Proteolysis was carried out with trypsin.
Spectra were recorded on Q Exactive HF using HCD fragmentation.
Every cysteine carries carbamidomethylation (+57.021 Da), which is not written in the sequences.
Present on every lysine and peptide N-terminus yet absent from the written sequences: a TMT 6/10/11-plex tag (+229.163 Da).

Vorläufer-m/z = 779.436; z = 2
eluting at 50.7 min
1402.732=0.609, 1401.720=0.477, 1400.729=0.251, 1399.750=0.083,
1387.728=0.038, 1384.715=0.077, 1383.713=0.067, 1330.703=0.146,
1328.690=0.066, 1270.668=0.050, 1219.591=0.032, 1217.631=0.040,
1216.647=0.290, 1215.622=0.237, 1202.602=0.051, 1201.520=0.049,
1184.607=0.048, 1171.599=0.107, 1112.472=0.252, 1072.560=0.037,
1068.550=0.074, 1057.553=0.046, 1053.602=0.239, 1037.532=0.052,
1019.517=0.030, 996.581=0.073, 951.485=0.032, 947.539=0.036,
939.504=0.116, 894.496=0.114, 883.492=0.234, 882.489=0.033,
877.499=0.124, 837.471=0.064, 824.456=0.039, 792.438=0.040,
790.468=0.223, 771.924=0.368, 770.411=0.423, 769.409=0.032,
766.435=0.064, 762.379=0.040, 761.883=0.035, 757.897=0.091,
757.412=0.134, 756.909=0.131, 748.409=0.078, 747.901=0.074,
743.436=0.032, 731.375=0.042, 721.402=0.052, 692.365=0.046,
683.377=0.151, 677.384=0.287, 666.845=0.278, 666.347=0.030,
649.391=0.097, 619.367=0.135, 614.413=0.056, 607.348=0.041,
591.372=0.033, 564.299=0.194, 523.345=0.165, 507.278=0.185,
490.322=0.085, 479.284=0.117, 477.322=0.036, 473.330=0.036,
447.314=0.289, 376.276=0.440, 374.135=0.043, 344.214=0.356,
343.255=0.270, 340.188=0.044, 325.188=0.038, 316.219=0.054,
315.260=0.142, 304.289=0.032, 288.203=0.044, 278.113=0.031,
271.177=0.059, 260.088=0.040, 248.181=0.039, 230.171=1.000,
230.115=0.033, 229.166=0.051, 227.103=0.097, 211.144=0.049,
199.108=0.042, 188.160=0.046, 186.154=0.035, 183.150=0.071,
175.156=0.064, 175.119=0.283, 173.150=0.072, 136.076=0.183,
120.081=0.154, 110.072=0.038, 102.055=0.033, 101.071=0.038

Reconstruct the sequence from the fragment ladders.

The neutral mass of the precursor (m/z 779.436, 2+) is 1556.857 Da.

The y series is read from the C-terminus and starts from water plus a proton (19.018):
y1 175.119: +156.101 = R
y2 288.203: +113.084 = L/I
y 721.402: +433.199 = a gap that this step does not resolve
y 792.438: +71.036 = A
y 939.504: +147.066 = F
y 1068.550: +129.046 = E
y 1215.622: +147.072 = F
Gap from the last y ion to MH+: 342.24 = L/I with the terminal +229.16

From the N-terminus, the b series, with one proton (1.007) as its origin:
b1 343.255: +342.248 = L/I with the terminal +229.16
b2 490.322: +147.067 = F
b3 619.367: +129.045 = E
b4 766.435: +147.068 = F
b5 837.471: +71.036 = A
b6 894.496: +57.025 = G
b7 1057.553: +163.057 = Y
b8 1171.599: +114.046 = N
b9 1270.668: +99.069 = V
From the end of the b ladder to the whole peptide (MH+, less water): 269.19 = possibly L/I + R (order not shown)

Peptide match LFEFAGYNVLR; calc. mass 1556.855 Da. The masses do not tell L from I, so that choice is not read from the ladders.

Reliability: 99%
Fragment annotation: {"y1": 175.119, "y2": 288.203, "y6": 721.402, "y7": 792.438, "y8": 939.504, "y9": 1068.550, "y10": 1215.622, "b1": 343.255, "b2": 490.322, "b3": 619.367, "b4": 766.435, "b5": 837.471, "b6": 894.496, "b7": 1057.553, "b8": 1171.599, "b9": 1270.668, "y2-NH3": 271.177, "a1": 315.260, "a3": 591.372, "immonium E": 102.055, "immonium F": 120.081, "immonium Y": 136.076, "whole tag": 230.171}